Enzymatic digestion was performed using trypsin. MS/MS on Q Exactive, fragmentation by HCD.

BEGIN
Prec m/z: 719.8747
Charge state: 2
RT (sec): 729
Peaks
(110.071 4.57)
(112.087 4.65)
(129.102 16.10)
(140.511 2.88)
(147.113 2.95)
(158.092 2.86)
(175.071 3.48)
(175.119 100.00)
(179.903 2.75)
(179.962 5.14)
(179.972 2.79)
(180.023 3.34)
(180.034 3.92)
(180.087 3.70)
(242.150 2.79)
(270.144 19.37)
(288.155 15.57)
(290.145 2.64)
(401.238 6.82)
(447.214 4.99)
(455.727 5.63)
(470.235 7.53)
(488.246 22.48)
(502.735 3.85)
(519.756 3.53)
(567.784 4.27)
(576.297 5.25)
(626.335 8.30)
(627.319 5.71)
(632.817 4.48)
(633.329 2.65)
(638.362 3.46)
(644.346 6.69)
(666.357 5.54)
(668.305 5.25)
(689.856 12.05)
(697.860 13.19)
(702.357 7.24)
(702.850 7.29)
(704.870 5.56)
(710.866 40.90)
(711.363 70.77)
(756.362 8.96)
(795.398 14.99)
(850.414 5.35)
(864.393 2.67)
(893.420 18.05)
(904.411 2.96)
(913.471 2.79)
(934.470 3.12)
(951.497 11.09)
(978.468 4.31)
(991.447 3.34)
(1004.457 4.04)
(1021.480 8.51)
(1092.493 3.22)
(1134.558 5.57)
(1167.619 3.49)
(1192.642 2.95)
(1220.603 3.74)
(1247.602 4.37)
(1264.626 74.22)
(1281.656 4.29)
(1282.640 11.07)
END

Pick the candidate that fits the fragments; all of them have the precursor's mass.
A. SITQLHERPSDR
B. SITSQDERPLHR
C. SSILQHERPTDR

(C)

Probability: 99%
Assignments:
immonium H	110.071
immonium R-NH3	112.087
y1-NH3	158.092
b2	175.071
y1	175.119
internal LQ	242.150
b3-H2O	270.144
b3	288.155
y2	290.145
b4	401.238
y7-NH3++	447.214
y7++	455.727
y4-H2O	470.235
y4	488.246
y8++	519.756
y9-NH3++	567.784
y9++	576.297
y5-H2O	626.335
y5-NH3	627.319
b11++	632.817
a6	638.362
y5	644.346
b6	666.357
prec-H2O++	710.866
prec-NH3++	711.363
y6-NH3	756.362
b7	795.398
y7-NH3	893.420
b8-NH3	934.470
b8	951.497
y8-NH3	1021.480
y9-NH3	1134.558
b11-NH3	1247.602
b11	1264.626